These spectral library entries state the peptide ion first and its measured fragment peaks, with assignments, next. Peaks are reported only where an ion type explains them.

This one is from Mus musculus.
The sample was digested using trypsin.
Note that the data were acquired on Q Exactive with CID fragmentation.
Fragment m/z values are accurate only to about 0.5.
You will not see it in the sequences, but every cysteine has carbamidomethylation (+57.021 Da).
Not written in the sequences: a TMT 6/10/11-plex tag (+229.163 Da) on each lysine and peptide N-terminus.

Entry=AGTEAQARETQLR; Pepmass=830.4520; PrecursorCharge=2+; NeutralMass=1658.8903
m/z	abundance	Ion
288.19	24	y2
500.36	22	y4-NH3
659.41	52	b5
787.48	54	b6
788.54	17	b6 13C
802.52	32	y6
858.51	58	b7
859.52	15	b7 13C
873.50	37	y7
984.55	20	y8-NH3
1001.58	100	y8
1002.56	34	y8 13C
1244.72	16	b10
1359.74	42	y12
1360.79	26	y12 13C
1372.73	54	b11
1373.73	27	b11 13C
1485.90	18	b12
END
Reliability: 99%

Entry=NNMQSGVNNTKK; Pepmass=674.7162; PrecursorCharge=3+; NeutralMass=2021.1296
m/z	abundance	Ion
344.22	32	b1
376.29	71	y1
417.96	27	y3++
458.31	68	b2
475.01	50	y4++
531.91	71	y5++
589.35	45	b3
610.08	50	y7++
644.60	42	y8-H2O++
645.70	84	b10++
717.52	100	y9++ or b4
733.62	30	y2
783.29	41	y10++
804.44	38	b5
823.89	41	b11++
840.25	55	y11++
861.54	63	b6
948.72	33	y4
960.57	33	b7
END
Reliability: 99%

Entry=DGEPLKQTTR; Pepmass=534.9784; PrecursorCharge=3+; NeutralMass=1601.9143
m/z	abundance	Ion
503.36	100	a3
537.12	2	y7++
550.01	4	b6++
613.78	3	b7++
630.13	8	y9++
715.11	4	b9++
END
Reliability: 99%